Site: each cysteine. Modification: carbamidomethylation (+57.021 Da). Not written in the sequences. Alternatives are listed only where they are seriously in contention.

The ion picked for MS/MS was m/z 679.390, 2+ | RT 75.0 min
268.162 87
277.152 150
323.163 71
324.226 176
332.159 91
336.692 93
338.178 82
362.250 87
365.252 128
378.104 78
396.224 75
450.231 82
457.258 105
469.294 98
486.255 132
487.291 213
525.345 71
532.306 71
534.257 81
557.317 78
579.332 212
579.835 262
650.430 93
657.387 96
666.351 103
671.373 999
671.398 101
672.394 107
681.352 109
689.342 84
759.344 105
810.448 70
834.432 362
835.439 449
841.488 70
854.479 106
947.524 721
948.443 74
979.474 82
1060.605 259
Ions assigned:
324.226: int LPL
332.159: int YPA
396.224: int PAVQ
486.255: y4-NH3
487.291: int PLIY
579.332: y10^2+
579.835: y10^2+ isotope
671.373: y6
834.432: y7
947.524: y8
1060.605: y9
Best hit: SLPLIYPAVQEK (prob. 0.90)
Mods: none; Explained intensity: 54%; Bond coverage: 5 of 11

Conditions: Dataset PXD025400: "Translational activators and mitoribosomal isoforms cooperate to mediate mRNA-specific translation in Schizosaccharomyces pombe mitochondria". Organism of origin: Schizosaccharomyces pombe 927. Sample conditions: material: mitochondria; extract: anti-cMyc immunoprecipitate. Digestion of the proteins employed trypsin. The measurements were made on timsTOF Pro.